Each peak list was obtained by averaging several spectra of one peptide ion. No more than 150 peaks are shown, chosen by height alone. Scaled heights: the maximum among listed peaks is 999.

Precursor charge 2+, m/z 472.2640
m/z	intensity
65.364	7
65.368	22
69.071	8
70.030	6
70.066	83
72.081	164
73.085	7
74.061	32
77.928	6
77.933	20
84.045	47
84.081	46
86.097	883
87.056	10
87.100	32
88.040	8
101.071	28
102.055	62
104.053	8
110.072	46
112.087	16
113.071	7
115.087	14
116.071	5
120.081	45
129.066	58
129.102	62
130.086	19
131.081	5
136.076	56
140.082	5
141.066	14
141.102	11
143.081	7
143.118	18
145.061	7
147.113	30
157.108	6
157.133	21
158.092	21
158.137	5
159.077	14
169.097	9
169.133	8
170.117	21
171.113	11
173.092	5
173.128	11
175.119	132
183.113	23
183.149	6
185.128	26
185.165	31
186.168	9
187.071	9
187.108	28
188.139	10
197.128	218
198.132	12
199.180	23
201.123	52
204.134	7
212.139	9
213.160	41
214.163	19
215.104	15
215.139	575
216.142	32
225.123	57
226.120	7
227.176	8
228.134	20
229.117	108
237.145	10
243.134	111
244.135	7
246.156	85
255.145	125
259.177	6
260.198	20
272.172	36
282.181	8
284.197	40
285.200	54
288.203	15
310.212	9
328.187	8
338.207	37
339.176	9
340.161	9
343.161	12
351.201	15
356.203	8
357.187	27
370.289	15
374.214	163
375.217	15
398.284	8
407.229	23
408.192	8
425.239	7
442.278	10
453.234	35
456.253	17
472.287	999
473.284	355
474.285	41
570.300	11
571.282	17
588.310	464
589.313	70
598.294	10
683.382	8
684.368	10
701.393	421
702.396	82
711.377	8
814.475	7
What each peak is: 175.12 y1; 246.16 y2; 374.21 y3; 237.15 y4++; 588.31 y5; 701.39 y6; 351.20 y6++; 814.48 y7; 243.13 b2; 157.11 y1-H2O; 158.09 y1-NH3; 356.20 y3-H2O; 357.19 y3-NH3; 456.25 y4-NH3; 571.28 y5-NH3; 683.38 y6-H2O; 684.37 y6-NH3; 225.12 b2-H2O; 338.21 b3-H2O; 453.23 b4-H2O; 102.06 a1; 215.14 a2; 187.11 internal DV-CO; 199.18 internal IL-CO; 201.12 internal LD-CO; 215.10 internal DV; 227.18 internal IL; 228.13 internal VQ; 229.12 internal LD; 328.19 internal LDV; 343.16 internal DVQ; 72.08 Imm-V; 84.05 Imm-E-H2O; 86.10 Imm-L/I; 88.04 Imm-D; 101.07 Imm-Q; 112.09 Imm-R-NH3; 73.09 Imm-V isotope; 87.10 Imm-L/I isotope; 216.14 a2 isotope; 244.14 b2 isotope; 375.22 y3 isotope; 589.31 y5 isotope; 702.40 y6 isotope
Putative peptide: EILDVQAR (prob. 99%)
Monoisotopic mass: 942.5134 Da | Backbone bonds with an ion: 7 of 7 | Protein: Esterase FrsA (frsA, P04335) | Protein positions: 65-72 | Protein's organism: Escherichia coli | Residues whose order the peaks leave open: none

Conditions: organism=Escherichia coli. Fragmented by HCD.